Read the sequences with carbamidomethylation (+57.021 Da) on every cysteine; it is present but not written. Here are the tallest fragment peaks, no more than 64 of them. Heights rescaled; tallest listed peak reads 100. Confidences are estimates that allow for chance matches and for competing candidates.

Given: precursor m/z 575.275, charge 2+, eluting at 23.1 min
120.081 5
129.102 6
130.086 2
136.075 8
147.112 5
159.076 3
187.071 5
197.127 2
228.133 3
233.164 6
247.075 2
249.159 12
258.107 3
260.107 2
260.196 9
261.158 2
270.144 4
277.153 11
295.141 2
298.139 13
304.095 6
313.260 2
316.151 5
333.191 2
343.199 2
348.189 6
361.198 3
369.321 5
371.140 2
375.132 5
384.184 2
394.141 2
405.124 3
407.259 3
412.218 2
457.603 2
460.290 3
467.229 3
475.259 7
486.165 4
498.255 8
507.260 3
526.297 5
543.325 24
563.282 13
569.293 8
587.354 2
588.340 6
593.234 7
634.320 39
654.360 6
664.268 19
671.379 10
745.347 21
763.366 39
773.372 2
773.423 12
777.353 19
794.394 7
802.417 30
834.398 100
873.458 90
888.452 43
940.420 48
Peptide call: DSIAEAGMDIK
Match confidence: 0.99
Chemical formula: C47H80N12O19S
Share of listed intensity explained: 37%
Source protein: Acetohydroxy-acid reductoisomerase (CHLRE_10g434750v5, A8IAT4)
Position in protein: 102-112
Stretches of unproven order: D1-I3, G7-D9
Fragment assignments:
* 129.102 = y1-H2O
* 130.086 = y1-NH3
* 147.112 = y1
* 258.107 = int EAG
* 260.107 = int AGM
* 260.196 = y2
* 298.139 = b3-H2O
* 304.095 = int GMD
* 316.151 = b3
* 375.132 = int AGMD
* 563.282 = y5
* 634.320 = y6
* 745.347 = y7-H2O
* 763.366 = y7
* 834.398 = y8

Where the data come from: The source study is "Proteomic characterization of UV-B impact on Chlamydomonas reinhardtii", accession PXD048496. Source species: Chlamydomonas reinhardtii. Peptides were generated by digestion with trypsin. Instrument = Q Exactive HF.